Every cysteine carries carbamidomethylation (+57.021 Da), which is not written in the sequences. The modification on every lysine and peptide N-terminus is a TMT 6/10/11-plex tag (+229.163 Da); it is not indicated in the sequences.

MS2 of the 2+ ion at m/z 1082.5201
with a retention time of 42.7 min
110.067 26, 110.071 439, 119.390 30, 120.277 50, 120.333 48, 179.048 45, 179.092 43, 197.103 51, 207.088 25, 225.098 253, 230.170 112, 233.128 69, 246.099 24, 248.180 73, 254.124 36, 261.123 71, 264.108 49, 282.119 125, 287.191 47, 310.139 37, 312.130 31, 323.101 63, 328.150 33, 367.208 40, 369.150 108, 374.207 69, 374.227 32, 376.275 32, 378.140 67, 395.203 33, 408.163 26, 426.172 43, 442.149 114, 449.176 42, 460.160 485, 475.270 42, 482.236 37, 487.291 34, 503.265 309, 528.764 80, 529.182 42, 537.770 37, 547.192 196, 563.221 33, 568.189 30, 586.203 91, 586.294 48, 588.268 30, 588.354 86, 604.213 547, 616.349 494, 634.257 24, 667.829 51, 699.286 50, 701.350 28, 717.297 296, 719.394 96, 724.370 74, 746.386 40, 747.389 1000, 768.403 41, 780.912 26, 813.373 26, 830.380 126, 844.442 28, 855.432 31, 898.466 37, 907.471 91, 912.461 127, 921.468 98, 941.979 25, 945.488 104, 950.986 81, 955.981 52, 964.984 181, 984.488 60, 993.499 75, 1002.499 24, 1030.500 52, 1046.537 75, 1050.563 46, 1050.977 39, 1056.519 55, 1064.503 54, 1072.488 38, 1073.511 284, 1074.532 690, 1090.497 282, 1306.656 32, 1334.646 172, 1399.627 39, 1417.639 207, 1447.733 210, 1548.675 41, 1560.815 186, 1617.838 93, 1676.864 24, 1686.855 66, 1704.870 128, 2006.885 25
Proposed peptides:
1) GSEIMPTEPYLLGSHSGC [confident, 99%]
Molecular formula: C90[13C]4H147N22[15N]O31S2
Calculated mass: 2163.0179 Da
Explained intensity: 85%
Backbone bonds with an ion: 16 of 17
Protein's organism: Oceanidesulfovibrio marinus
Measured neutral mass: 2163.026 Da
Order not fixed by the main ion series: P9-Y10
Assignments:
mz,ion
110.071,immonium H
179.048,y(1)
197.103,int SH-CO
207.088,int SH-H2O
225.098,int SH
230.170,cleaved tag
233.128,int PY-CO
261.123,int PY
264.108,int GSH-H2O
282.119,int GSH
287.191,b(1)
310.139,int PTE-H2O
312.130,int SHS
323.101,y(3)
328.150,int PTE
369.150,int GSHS
374.207,int PYL
374.227,b(2)
395.203,int LGSH
442.149,y(4)-H2O
460.160,y(4)
475.270,a(3)
487.291,int PYLL
503.265,b(3)
529.182,y(5)-H2O
547.192,y(5)
586.203,y(6)-H2O
588.268,int PTEPY
588.354,a(4)
604.213,y(6)
616.349,b(4)
699.286,y(7)-H2O
701.350,int PTEPYL
717.297,y(7)
719.394,a(5)
747.389,b(5)
830.380,y(8)
844.442,b(6)
912.461,b(15)-H2O++
921.468,b(15)++
945.488,b(7)
955.981,b(16)-H2O++
964.984,b(16)++
984.488,b(17)-H2O++
993.499,b(17)++
1046.537,a(8)
1056.519,b(8)-H2O
1072.488,y(10)-H2O
1073.511,p-H2O++
1074.532,b(8)
1090.497,y(10)
1306.656,a(10)
1334.646,b(10)
1399.627,y(13)-H2O
1417.639,y(13)
1447.733,b(11)
1548.675,y(14)
1560.815,b(12)
1617.838,b(13)
1676.864,a(14)
1686.855,b(14)-H2O
1704.870,b(14)

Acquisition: organism=Oceanidesulfovibrio marinus. Conditions of this sample: run type: fraction series; strain: CS1; material: cells. Protein cleavage by trypsin. Spectra from Q Exactive Plus, fragmentation method HCD.